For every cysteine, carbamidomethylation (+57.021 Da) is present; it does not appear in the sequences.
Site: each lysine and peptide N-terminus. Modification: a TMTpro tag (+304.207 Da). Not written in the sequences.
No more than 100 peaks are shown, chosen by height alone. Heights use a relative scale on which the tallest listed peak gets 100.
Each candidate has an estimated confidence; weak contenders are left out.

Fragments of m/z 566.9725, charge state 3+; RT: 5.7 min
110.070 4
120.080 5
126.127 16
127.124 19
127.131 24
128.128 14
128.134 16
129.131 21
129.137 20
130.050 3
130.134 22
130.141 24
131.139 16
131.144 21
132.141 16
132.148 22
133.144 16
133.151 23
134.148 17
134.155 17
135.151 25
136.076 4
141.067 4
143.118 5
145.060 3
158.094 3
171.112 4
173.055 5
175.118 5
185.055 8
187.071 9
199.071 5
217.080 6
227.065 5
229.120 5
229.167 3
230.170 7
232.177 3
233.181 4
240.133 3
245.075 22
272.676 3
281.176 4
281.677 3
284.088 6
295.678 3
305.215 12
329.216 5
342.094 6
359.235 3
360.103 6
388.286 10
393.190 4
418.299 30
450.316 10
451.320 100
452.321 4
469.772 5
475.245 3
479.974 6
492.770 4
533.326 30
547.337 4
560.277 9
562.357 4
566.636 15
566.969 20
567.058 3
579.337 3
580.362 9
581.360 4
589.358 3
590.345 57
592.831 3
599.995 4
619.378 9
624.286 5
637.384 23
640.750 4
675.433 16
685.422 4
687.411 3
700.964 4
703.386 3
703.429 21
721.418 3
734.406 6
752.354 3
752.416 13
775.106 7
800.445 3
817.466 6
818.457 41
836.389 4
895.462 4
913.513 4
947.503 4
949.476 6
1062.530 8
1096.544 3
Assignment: LDGLDEDGEK, almost certain
Molecular formula: C60[13C]14H121N13[15N]4O27; Intensity explained: 78%; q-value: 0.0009; Protein's organism: Homo sapiens; Observed mass: 1697.896 Da
Ion assignments: 451.320 [y1], 590.345 [b3], 818.457 [b5], 418.299 [b1], 533.326 [b2], 135.151 [reporter ion], 130.141 [reporter ion], 127.131 [reporter ion], 133.151 [reporter ion], 637.384 [y3], 132.148 [reporter ion], 245.075 [int(DE)], 130.134 [reporter ion], 129.131 [reporter ion], 131.144 [reporter ion], 703.429 [b4], 566.969 [p+++], 129.137 [reporter ion], 127.124 [reporter ion], 134.155 [reporter ion], 134.148 [reporter ion], 675.433 [a4], 132.141 [reporter ion], 133.144 [reporter ion], 131.139 [reporter ion], 128.134 [reporter ion], 126.127 [reporter ion], 128.128 [reporter ion], 752.416 [y4], 305.215 [whole tag], 580.362 [y2], 619.378 [y3-H2O], 187.071 [int(GE)], 1062.530 [b7], 342.094 [int(DED-H2O)], 360.103 [int(DED)], 217.080 [int(DE-CO)], 734.406 [y4-H2O], 173.055 [int(DG)], 227.065 [int(DE-H2O)], 229.120 [int(LD)], 143.118 [int(GL-CO)], 452.321 [y1 M+1], 581.360 [y2 M+1], 685.422 [b4-H2O], 562.357 [a3], 947.503 [b6], 171.112 [int(GL)], 800.445 [b5-H2O], 145.060 [int(DG-CO)]

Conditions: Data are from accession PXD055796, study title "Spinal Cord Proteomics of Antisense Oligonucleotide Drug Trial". The sample was prepared from Homo sapiens. Sample details: run type: fraction series; material: spinal cord tissue; extract: high-pH reversed-phase peptide fraction; fraction: 43. Enzyme: trypsin. Fragment spectra were generated by HCD and measured on Orbitrap Astral.